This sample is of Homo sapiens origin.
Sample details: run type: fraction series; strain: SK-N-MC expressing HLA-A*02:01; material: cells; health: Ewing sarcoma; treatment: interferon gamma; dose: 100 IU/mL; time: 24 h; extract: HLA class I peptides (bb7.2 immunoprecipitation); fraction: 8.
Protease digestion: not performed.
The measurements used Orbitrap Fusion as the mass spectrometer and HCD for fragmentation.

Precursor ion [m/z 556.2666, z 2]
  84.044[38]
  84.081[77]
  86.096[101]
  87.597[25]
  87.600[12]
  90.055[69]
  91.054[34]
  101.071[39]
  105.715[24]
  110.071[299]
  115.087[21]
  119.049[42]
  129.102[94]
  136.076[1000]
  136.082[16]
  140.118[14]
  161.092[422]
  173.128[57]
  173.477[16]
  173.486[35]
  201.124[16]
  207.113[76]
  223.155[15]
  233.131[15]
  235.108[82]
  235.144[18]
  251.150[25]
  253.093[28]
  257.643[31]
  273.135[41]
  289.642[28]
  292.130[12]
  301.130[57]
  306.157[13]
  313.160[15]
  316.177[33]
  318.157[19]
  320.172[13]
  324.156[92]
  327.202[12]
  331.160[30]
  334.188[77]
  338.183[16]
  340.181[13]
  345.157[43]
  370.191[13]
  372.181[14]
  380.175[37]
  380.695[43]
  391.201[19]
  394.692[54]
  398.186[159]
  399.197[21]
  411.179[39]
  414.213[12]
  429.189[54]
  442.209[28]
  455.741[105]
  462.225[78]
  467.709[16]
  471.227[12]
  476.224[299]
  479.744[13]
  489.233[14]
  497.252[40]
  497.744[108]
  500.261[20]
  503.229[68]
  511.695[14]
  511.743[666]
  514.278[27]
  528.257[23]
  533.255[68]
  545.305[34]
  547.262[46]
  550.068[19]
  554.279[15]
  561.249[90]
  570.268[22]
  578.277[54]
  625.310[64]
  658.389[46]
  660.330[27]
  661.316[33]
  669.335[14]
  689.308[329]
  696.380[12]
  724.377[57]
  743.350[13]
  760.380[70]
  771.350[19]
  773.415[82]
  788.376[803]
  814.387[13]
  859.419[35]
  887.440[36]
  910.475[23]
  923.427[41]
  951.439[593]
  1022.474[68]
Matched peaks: 90.06 y1 +A; 161.09 y2 +A; 324.16 y3 +Y; 398.19 b3 +M(+15.99)LH; 561.25 b4 +Y; 689.31 b5 +Q; 345.16 b5^2; 788.38 b6 +V; 394.69 b6^2; 951.44 b7 +Y; 476.22 b7^2; 1022.47 b8 +A; 511.74 b8^2; 334.19 b3-64; 380.18 b3-18; 497.25 b4-64; 625.31 b5-64; 724.38 b6-64; 771.35 b6-17; 887.44 b7-64; 467.71 b7-17^2; 503.23 b8-17^2; 233.13 a2; 370.19 a3; 533.26 a4; 661.32 a5; 760.38 a6; 547.26 parent-18^2; 207.11 internal YA-28; 223.16 internal LH-28; 235.11 internal YA; 251.15 internal LH; 273.14 internal HY-28; 292.13 internal YQ; 301.13 internal HY; 391.20 internal YQV; 414.21 internal LHY; 429.19 internal HYQ; 528.26 internal HYQV; 84.04 Imm-Q-17; 86.10 Imm-L/I; 101.07 Imm-Q; 110.07 Imm-H; 136.08 Imm-Y
Best hit: M(+15.99)LHYQVYAA
Confidence: very high
Modifications: oxidation on M1 | Calculated monoisotopic mass: 1110.5168 Da | Precursor error: +1.6 ppm | Explained intensity: 78% | Cleavages seen: 6 of 8 | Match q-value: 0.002 | Taxon: Homo sapiens